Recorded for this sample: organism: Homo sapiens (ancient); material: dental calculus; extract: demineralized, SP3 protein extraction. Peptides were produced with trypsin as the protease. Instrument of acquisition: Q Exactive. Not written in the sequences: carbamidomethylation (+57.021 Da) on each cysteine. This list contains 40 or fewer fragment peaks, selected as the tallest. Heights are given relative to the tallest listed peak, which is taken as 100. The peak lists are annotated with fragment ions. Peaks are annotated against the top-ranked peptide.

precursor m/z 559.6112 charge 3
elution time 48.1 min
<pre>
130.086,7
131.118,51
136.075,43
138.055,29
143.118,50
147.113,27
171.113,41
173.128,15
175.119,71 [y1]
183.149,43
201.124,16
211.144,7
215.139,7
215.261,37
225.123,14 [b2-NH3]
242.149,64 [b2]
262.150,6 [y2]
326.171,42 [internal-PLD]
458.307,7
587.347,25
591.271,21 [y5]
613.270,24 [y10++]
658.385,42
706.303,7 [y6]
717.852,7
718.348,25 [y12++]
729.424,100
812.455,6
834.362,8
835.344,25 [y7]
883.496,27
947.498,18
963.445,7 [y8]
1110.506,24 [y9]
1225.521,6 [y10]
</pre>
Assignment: LQPLDFKEN(deam)AEQ(deam)SR
Probability correct: 0.99
Formula: C72H113N19O27 | Calculated mass: 1675.8053 Da | Precursor mass error: +3.8 ppm | Matched intensity: 36% | Bonds covered: 9 of 13 | Order taken from the database: L1-Q2, P3-L4, A10-Q12